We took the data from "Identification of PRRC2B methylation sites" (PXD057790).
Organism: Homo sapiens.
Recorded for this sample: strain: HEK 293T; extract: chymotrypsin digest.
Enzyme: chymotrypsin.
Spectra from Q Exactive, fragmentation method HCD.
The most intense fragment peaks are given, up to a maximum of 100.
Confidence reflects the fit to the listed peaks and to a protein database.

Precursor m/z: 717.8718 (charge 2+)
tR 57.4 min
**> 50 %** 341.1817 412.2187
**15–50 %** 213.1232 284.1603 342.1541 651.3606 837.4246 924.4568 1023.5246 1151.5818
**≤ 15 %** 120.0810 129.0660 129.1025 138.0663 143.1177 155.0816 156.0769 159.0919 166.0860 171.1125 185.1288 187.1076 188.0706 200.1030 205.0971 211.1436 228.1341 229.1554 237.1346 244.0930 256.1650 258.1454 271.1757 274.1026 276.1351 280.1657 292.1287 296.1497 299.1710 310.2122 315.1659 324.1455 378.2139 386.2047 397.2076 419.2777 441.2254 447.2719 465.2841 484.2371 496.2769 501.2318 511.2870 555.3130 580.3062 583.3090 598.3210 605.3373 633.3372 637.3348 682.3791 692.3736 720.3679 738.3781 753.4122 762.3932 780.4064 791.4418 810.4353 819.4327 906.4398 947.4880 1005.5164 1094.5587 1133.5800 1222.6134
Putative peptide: (ac)-AVAGAVSGEPLVHW
Assignment confidence: 99%
Runners-up: none
PTMs: acetylation on the N-terminus
Precursor error: -0.9 ppm
Explained intensity: 86%
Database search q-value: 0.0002
Protein: Activating signal cointegrator 1 (TRIP4, Q15650)
Residues: 2-15
Measured neutral mass: 1433.729 Da
Order not shown by the fragments: A1-V2, P10-L11
Peak annotations:
* 129.07 = internal AG
* 143.12 = internal VA-CO
* 159.09 = imm W
* 171.11 = internal VA
* 185.13 = a2
* 187.11 = internal VS
* 200.10 = internal AGA
* 205.10 = y1
* 211.14 = internal PL
* 213.12 = b2
* 228.13 = internal VAG
* 237.13 = internal VH
* 256.17 = a3
* 258.15 = internal AVS
* 274.10 = internal SGE
* 284.16 = b3
* 299.17 = internal VAGA
* 310.21 = internal PLV
* 315.17 = internal GAVS
* 324.15 = y2-H2O
* 341.18 = b4
* 342.15 = y2
* 397.21 = internal GEPL
* 412.22 = b5
* 441.23 = y3
* 447.27 = internal PLVH
* 511.29 = b6
* 580.31 = b7-H2O
* 598.32 = b7
* 637.33 = b8-H2O
* 651.36 = y5
* 762.39 = y6-H2O
* 780.41 = y6
* 837.42 = y7
* 906.44 = y8-H2O
* 924.46 = y8
* 1005.52 = y9-H2O
* 1023.52 = y9
* 1094.56 = y10
* 1133.58 = y11-H2O
* 1151.58 = y11
* 1222.61 = y12